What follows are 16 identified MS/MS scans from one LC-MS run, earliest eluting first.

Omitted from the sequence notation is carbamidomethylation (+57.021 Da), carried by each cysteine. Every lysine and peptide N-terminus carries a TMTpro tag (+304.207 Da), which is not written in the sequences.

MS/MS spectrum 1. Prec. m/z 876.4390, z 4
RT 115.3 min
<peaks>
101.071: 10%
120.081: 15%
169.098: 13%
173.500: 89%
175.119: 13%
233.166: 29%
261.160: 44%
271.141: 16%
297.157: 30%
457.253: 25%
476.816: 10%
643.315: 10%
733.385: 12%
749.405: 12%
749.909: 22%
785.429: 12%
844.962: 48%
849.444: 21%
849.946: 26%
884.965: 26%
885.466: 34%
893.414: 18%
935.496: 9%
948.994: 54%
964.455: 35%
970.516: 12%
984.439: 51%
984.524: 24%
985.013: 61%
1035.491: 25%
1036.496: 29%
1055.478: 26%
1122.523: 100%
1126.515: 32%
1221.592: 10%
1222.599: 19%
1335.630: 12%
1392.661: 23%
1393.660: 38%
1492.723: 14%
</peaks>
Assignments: 175.119 is y1 +R, 457.253 is y5, 643.315 is y7 +AD, 984.439 is y10 +PED, 1055.478 is y11 +A, 1126.515 is y12 +A, 749.405 is b12++, 849.444 is b14++ +AE, 884.965 is b15++ +A, 948.994 is b16++ +Q, 1221.592 is y13-H2O, 271.141 is int(AQA), 297.157 is int(QAP), 101.071 is immonium Q, 849.946 is b14++ 13C, 885.466 is b15++ 13C
First choice: VAASPRPGAEEQAEAQAPAQLAAPEDADAGGPR
Probability: 90%
Molecular formula: C141[13C]7H237N43[15N]2O53; Explained intensity: 36%; Protein match: General transcription factor 3C polypeptide 1 (Gtf3c1, Q8K284); Measured neutral mass: 3501.727 Da

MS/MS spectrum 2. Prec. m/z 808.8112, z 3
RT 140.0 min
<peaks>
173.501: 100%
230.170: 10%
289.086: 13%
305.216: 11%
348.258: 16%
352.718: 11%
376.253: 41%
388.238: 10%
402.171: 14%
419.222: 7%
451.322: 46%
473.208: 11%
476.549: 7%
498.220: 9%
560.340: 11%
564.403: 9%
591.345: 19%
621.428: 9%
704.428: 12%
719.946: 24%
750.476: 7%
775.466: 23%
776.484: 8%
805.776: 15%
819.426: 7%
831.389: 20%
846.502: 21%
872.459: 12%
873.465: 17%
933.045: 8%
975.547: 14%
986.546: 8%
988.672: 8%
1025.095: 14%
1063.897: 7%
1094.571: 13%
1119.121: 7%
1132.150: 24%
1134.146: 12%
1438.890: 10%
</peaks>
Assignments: 451.322 is y1 +K, 1438.890 is y7, 719.946 is y7++, 776.484 is y8++ +L, 933.045 is y11++ +PTD, 1025.095 is y13++ +PS, 376.253 is b1 +A, 560.340 is b3 +PS, 873.465 is b6 +PTD, 986.546 is b7 +L, 348.258 is a1, 498.220 is int(PSPTD), 305.216 is tag ion
First choice: APSPTDLPESEIKK
Probability: 90%
Molecular formula: C90[13C]21H185N19[15N]6O33; Explained intensity: 35%; Measured neutral mass: 2423.412 Da

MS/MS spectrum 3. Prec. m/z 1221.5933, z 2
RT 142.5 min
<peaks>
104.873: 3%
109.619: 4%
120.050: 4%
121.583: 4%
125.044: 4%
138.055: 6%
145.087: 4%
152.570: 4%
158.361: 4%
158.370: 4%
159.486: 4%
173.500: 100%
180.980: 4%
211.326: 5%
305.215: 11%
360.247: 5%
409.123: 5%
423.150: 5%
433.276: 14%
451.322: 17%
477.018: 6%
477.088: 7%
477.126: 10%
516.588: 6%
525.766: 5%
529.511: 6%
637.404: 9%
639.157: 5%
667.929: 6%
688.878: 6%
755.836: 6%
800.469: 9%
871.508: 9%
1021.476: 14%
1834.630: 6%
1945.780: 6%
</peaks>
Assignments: 451.322 is y1 +K, 637.404 is y2 +W, 800.469 is y3 +Y, 871.508 is y4 +A, 433.276 is b1 +Q, 1021.476 is b7, 305.215 is tag ion
First choice: QTGGEEDGASGYDAYWK
Probability: 90%
Molecular formula: C95[13C]14H158N22[15N]4O37; Explained intensity: 25%; Protein match: Zinc finger protein 330 (Znf330, Q922H9); Measured neutral mass: 2441.172 Da

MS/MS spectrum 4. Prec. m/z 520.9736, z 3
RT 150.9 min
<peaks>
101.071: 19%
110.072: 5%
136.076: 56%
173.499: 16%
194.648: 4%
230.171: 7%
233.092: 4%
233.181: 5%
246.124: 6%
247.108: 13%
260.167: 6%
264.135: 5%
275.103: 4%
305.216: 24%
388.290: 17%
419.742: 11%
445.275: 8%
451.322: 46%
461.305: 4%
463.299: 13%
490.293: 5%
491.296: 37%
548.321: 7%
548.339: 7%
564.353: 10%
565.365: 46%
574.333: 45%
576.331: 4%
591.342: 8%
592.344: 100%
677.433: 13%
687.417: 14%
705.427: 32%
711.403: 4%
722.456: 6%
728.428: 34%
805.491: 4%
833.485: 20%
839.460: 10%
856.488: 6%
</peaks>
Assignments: 451.322 is y1 +K, 565.365 is y2 +N, 728.428 is y3 +Y, 856.488 is y4 +Q, 491.296 is b1 +W, 592.344 is b2 +T, 705.427 is b3 +I, 833.485 is b4 +Q, 548.339 is y2-NH3, 711.403 is y3-NH3, 839.460 is y4-NH3, 574.333 is b2-H2O, 687.417 is b3-H2O, 463.299 is a1, 564.353 is a2, 677.433 is a3, 805.491 is a4, 101.071 is immonium Q, 136.076 is immonium Y, 305.216 is tag ion
First choice: WTIQYNK
Probability: 99%
Molecular formula: C61[13C]14H115N13[15N]4O18; Explained intensity: 79%; Protein match: C-1-tetrahydrofolate synthase, cytoplasmic (Mthfd1, Q922D8); Measured neutral mass: 1559.899 Da

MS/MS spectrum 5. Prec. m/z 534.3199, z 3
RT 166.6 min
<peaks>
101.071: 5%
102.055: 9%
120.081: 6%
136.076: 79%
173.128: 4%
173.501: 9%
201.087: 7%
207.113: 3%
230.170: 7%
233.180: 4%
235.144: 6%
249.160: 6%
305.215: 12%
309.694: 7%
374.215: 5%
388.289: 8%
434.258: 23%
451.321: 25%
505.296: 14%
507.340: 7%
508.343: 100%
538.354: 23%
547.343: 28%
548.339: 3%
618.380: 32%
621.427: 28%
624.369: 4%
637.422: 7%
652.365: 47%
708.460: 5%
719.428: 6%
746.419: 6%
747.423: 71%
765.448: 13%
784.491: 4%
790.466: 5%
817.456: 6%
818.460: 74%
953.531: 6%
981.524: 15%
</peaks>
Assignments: 451.321 is y1 +K, 538.354 is y2 +S, 637.422 is y3 +V, 708.460 is y4 +A, 434.258 is b1 +E, 505.296 is b2 +A, 652.365 is b3 +F, 765.448 is b4 +I, 624.369 is a3, 101.071 is immonium Q, 102.055 is immonium E, 120.081 is immonium F, 305.215 is tag ion
First choice: EAFIQAVSK
Probability: 90%
Molecular formula: C61[13C]14H123N13[15N]4O20; Explained intensity: 27%; Protein match: Condensin-2 complex subunit G2 (Ncapg2, Q6DFV1); Measured neutral mass: 1599.938 Da
Further peaks fit a co-eluting peptide: EIAEAYLGK, charge 3, m/z 534.65; its peaks: 508.343 is y2, 547.343 is b2, 618.380 is b3, 621.427 is y3, 747.423 is b4, 784.491 is y4, 818.460 is b5, 981.524 is b6

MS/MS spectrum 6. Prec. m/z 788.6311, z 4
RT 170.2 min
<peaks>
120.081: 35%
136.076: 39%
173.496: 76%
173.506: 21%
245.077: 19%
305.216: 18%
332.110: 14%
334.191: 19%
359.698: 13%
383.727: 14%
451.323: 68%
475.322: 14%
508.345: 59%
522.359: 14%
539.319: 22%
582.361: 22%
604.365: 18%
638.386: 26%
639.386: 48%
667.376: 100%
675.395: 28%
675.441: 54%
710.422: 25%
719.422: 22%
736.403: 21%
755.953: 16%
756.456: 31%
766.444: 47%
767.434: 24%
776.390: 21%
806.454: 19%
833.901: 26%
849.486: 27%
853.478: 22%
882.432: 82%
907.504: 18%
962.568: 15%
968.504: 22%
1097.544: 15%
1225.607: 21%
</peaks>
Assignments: 451.323 is y1 +K, 582.361 is y2 +M, 719.422 is y3 +H, 806.454 is y4 +S, 907.504 is y5 +T, 776.390 is y11++, 833.901 is y12++ +D, 882.432 is y13++ +P, 539.319 is b2 +SF, 667.376 is b3 +Q, 766.444 is b4 +V, 853.478 is b5 +S, 968.504 is b6 +D, 1097.544 is b7 +E, 1225.607 is b8 +Q, 639.386 is a3, 245.077 is int(DE), 332.110 is int(SDE), 120.081 is immonium F, 136.076 is immonium Y, 305.216 is tag ion
First choice: SFQVSDEQYPDATDEDLTSHMK
Probability: 99%
Molecular formula: C123[13C]14H209N29[15N]4O49S; Explained intensity: 58%; Protein match: Osteopontin (Spp1, P10923); Measured neutral mass: 3150.495 Da

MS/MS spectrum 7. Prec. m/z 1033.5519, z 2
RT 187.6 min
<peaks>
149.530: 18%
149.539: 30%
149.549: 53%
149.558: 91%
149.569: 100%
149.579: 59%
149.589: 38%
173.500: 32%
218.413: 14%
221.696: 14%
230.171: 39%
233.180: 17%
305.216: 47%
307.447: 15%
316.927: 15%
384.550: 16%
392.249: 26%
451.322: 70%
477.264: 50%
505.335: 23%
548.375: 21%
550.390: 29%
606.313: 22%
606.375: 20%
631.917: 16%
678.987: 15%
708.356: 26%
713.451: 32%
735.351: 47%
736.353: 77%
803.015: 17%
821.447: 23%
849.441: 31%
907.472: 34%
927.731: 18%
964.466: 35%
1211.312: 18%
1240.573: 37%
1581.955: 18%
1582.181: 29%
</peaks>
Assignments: 451.322 is y1 +K, 550.390 is y2 +V, 713.451 is y3 +Y, 392.249 is b1 +S, 505.335 is b2 +I, 606.375 is b3 +T, 907.472 is b6 +GED, 1240.573 is b9 +MSD, 305.216 is tag ion
First choice: SITGEDMSDIYVK
Probability: 99%
Molecular formula: C78[13C]14H150N16[15N]4O30S; Explained intensity: 24%; Protein match: Myoferlin (Myof, Q69ZN7); Measured neutral mass: 2065.089 Da

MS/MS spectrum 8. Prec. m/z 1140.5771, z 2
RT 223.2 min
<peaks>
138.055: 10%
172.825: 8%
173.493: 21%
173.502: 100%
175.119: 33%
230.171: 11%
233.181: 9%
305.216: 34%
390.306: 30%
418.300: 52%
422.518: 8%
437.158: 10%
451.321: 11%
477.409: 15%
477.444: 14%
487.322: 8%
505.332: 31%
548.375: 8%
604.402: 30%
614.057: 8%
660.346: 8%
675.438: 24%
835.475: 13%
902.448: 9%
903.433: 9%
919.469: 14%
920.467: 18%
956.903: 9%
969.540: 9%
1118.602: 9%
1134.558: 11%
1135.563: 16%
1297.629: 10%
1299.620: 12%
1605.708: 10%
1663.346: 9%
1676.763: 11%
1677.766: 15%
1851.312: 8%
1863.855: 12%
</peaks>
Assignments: 175.119 is y1 +R, 919.469 is y8, 1134.558 is y11 +GGT, 1297.629 is y12 +Y, 418.300 is b1 +L, 505.332 is b2 +S, 604.402 is b3 +V, 675.438 is b4 +A, 835.475 is b5 +C, 902.448 is y8-NH3, 487.322 is b2-H2O, 390.306 is a1, 305.216 is tag ion, 920.467 is y8 13C, 1135.563 is y11 13C
First choice: LSVACFYGGTPYGGQIER selected as M+1
Probability: 90%
Molecular formula: C96[13C]7H156N24[15N]2O30S; Explained intensity: 48%; Measured neutral mass: 2279.140 Da (M+1 peak)

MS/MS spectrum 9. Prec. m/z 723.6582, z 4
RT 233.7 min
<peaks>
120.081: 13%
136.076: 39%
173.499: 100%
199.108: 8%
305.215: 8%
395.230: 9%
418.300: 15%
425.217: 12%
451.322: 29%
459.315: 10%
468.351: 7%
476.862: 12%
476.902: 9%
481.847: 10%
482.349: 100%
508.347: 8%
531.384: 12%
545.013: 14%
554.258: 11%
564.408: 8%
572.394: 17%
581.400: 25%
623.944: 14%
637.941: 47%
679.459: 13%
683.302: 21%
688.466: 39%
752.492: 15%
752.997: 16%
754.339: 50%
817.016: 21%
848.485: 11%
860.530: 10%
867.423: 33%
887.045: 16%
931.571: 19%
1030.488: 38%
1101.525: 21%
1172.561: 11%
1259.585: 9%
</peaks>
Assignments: 425.217 is y3 +YSR, 554.258 is y4 +E, 683.302 is y5 +E, 754.339 is y6 +A, 867.423 is y7 +I, 1030.488 is y8 +Y, 1101.525 is y9 +A, 1172.561 is y10 +A, 1259.585 is y11 +S, 418.300 is b1 +I, 531.384 is b2 +I, 482.349 is b3++ +K, 581.400 is b5++ +PT, 637.941 is b6++ +L, 688.466 is b7++ +T, 752.492 is b8++ +Q, 817.016 is b9++ +E, 860.530 is b10++ +S, 931.571 is b12++ +AA, 572.394 is b5-H2O++, 679.459 is b7-H2O++, 887.045 is b11-H2O++, 199.108 is int(PT), 136.076 is immonium Y, 305.215 is tag ion, 752.997 is b8++ 13C
First choice: IIKPTLTQESAAYIAEEYSR
Probability: 99%
Molecular formula: C118[13C]14H213N27[15N]4O40; Explained intensity: 71%; Protein match: DNA replication licensing factor MCM3 (Mcm3, P25206); Measured neutral mass: 2890.604 Da

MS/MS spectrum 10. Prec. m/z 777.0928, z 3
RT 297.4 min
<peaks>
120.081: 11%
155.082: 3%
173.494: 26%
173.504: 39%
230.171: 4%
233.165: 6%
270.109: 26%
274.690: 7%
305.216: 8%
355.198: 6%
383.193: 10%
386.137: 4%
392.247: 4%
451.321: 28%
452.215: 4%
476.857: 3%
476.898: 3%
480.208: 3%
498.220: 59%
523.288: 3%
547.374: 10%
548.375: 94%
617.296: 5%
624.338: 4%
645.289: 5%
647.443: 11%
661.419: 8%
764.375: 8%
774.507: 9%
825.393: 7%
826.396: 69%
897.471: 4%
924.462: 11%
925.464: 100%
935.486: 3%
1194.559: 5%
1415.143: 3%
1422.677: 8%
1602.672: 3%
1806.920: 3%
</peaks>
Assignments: 451.321 is y1 +K, 548.375 is y2 +P, 274.690 is y2++, 647.443 is y3 +V, 392.247 is b1 +S, 523.288 is b2 +M, 624.338 is b3 +T, 826.396 is b5 +SD, 925.464 is b6 +V, 1194.559 is b9 +PGD, 1422.677 is b11 +LD, 897.471 is a6, 155.082 is int(PG), 270.109 is int(PGD), 383.193 is int(PGDL), 498.220 is int(PGDLD), 645.289 is int(PGDLDF), 120.081 is immonium F, 305.216 is tag ion
First choice: SMTSDVPGDLDFLVPK
Probability: 99%
Molecular formula: C92[13C]14H171N19[15N]4O32S; Explained intensity: 73%; Measured neutral mass: 2328.257 Da

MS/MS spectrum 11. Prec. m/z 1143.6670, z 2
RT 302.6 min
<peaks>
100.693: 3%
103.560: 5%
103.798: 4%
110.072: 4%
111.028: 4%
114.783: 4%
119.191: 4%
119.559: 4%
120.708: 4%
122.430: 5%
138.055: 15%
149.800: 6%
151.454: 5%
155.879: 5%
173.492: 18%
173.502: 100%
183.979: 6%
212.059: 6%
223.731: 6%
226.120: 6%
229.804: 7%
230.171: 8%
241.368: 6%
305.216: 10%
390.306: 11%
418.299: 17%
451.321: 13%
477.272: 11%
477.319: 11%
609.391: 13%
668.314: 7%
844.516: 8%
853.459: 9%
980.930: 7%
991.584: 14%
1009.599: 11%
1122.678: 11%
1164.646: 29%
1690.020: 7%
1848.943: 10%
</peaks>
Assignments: 451.321 is y1 +K, 609.391 is y3 +TG, 853.459 is y5 +ED, 1164.646 is y8 +PTI, 418.299 is b1 +I, 1009.599 is b6, 1122.678 is b7 +I, 844.516 is b5-H2O, 991.584 is b6-H2O, 390.306 is a1, 305.216 is tag ion
First choice: ILETTFIPTIEDTGK
Probability: 90%
Molecular formula: C92[13C]14H174N18[15N]4O32; Explained intensity: 33%; Protein match: Vascular cell adhesion protein 1 (Vcam1, P29533); Measured neutral mass: 2285.319 Da

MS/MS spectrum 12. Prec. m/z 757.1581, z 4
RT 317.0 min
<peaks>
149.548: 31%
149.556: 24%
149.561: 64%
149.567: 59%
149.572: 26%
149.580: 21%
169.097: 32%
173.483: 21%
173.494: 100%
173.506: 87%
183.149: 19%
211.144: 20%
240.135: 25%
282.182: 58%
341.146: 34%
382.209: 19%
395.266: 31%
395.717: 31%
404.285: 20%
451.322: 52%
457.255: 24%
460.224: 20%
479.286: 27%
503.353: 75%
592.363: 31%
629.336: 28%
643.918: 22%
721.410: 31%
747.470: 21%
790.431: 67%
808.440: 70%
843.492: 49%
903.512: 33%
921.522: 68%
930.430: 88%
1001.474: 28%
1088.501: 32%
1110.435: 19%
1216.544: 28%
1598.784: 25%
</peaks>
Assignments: 457.255 is y5, 629.336 is y7 +TA, 930.430 is y10 +GED, 1001.474 is y11 +A, 1088.501 is y12 +S, 1216.544 is y14 +GA, 479.286 is b2 +SS, 592.363 is b3 +L, 721.410 is b4 +E, 808.440 is b5 +S, 921.522 is b6 +I, 790.431 is b5-H2O, 903.512 is b6-H2O, 240.135 is int(PAA), 282.182 is int(PLA), 382.209 is int(PAAAA), 395.266 is int(IPLA)
First choice: SSLESIPLALLPAAAAGASAGEDTAGAGPR
Probability: 90%
Molecular formula: C124[13C]7H218N34[15N]2O45; Explained intensity: 44%; Protein match: Exocyst complex component 8 (Exoc8, Q6PGF7); Measured neutral mass: 3024.603 Da

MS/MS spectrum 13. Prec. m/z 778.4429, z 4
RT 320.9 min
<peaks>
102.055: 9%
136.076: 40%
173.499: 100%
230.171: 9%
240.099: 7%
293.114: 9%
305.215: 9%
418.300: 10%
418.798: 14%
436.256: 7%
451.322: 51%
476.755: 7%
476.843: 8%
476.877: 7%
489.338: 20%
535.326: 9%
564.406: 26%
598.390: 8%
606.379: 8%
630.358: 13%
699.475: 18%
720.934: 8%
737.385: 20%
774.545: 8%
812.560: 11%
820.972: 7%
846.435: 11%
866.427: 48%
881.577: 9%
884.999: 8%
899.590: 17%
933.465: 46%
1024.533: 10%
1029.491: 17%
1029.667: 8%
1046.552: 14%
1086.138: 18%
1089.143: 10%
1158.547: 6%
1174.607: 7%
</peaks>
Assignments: 451.322 is y1 +K, 564.406 is y2 +L, 774.545 is y4 +PL, 1029.667 is y7 +PTG, 418.300 is b1 +L, 489.338 is b2 +A, 699.475 is b4 +PL, 812.560 is b5 +L, 899.590 is b6 +S, 881.577 is b6-H2O, 102.055 is immonium E, 305.215 is tag ion
First choice: LAPLLSPPSPDGDSTLESPTGPLLK
Probability: 90%
Molecular formula: C128[13C]14H234N28[15N]4O44; Explained intensity: 29%; Protein match: Inner nuclear membrane protein Man1 (Lemd3, Q9WU40); Measured neutral mass: 3109.742 Da

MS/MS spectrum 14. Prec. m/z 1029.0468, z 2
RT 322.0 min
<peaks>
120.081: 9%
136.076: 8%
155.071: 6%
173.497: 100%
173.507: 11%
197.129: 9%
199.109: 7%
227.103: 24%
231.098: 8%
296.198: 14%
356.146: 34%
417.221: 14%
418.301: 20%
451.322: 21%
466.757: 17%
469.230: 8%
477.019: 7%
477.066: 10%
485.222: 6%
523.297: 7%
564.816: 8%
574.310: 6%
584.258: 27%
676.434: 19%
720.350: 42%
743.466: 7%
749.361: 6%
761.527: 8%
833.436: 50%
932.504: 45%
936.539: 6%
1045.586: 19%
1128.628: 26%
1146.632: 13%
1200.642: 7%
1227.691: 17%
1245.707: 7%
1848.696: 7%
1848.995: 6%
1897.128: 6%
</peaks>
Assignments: 231.098 is y2 +DP, 720.350 is b4, 833.436 is b5 +I, 932.504 is b6 +V, 1045.586 is b7 +I, 1146.632 is b8 +T, 1245.707 is b9 +V, 584.258 is y5-H2O, 1128.628 is b8-H2O, 1227.691 is b9-H2O, 356.146 is int(PEE), 469.230 is int(IPEE)
First choice: GNEDIVITVIPEEIDP
Probability: 90%
Molecular formula: C85[13C]7H150N18[15N]2O32; Explained intensity: 44%; Protein match: Serine protease HTRA1 (Htra1, Q9R118); Measured neutral mass: 2056.079 Da

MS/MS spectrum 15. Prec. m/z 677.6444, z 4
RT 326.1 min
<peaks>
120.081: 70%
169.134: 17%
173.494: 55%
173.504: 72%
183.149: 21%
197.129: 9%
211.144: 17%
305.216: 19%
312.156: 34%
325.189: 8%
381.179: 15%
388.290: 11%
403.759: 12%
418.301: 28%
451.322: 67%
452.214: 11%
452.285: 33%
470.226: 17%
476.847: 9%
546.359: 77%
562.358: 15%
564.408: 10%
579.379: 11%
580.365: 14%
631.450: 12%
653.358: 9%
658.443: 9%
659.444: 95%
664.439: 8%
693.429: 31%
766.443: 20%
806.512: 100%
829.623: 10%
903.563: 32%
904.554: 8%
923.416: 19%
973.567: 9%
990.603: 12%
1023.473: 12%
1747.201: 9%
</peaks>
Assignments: 451.322 is y1 +K, 579.379 is y2 +Q, 693.429 is y3 +N, 403.759 is y4++ +L, 452.285 is y5++ +P, 990.603 is y6 +S, 418.301 is b1 +I, 546.359 is b2 +Q, 659.444 is b3 +I, 806.512 is b4 +F, 903.563 is b5 +P, 562.358 is y2-NH3, 973.567 is y6-NH3, 631.450 is a3, 169.134 is int(PV-CO), 183.149 is int(PL-CO), 197.129 is int(PV), 211.144 is int(PL), 312.156 is int(PVD), 325.189 is int(PLN), 470.226 is int(PVDSA), 120.081 is immonium F, 305.216 is tag ion
First choice: IQIFPVDSAIDTISPLNQK
Probability: 99%
Molecular formula: C111[13C]14H205N25[15N]4O36; Explained intensity: 71%; Protein match: Protein phosphatase 1 regulatory subunit 21 (Ppp1r21, Q3TDD9); Measured neutral mass: 2706.548 Da

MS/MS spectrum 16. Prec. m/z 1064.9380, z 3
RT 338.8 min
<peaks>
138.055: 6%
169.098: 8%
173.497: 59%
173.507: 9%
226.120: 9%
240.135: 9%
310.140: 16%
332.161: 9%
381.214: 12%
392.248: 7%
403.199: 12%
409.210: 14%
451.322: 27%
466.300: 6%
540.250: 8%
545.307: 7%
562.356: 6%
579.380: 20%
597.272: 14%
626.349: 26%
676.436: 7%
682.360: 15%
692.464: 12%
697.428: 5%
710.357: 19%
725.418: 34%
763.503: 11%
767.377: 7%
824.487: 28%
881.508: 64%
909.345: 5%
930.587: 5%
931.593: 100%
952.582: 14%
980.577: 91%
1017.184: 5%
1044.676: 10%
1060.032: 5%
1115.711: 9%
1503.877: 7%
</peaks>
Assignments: 451.322 is y1 +K, 579.380 is y2 +Q, 692.464 is y3 +L, 763.503 is y4 +A, 931.593 is y6 +PA, 466.300 is y6++, 1044.676 is y7 +I, 1115.711 is y8 +A, 1503.877 is y12, 392.248 is b1 +S, 626.349 is b3 +YA, 725.418 is b4 +V, 824.487 is b5 +V, 881.508 is b6 +G, 980.577 is b7 +V, 562.356 is y2-NH3, 952.582 is a7, 169.098 is int(PA), 226.120 is int(GPA), 240.135 is int(PAA), 310.140 is int(PPD), 332.161 is int(PAY), 403.199 is int(PAYA), 409.210 is int(VPPD), 540.250 is int(PPDVM), 597.272 is int(PPDVMG)
First choice: SYAVVGVPPDVMGIGPAYAIPAALQK
Probability: 99%
Molecular formula: C136[13C]14H240N30[15N]4O39S; Explained intensity: 77%; Measured neutral mass: 3191.792 Da

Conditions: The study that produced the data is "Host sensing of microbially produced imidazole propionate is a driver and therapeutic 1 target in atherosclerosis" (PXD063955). Source species: Mus musculus. Digestion: trypsin. Instrument: Orbitrap Fusion; fragmentation: HCD.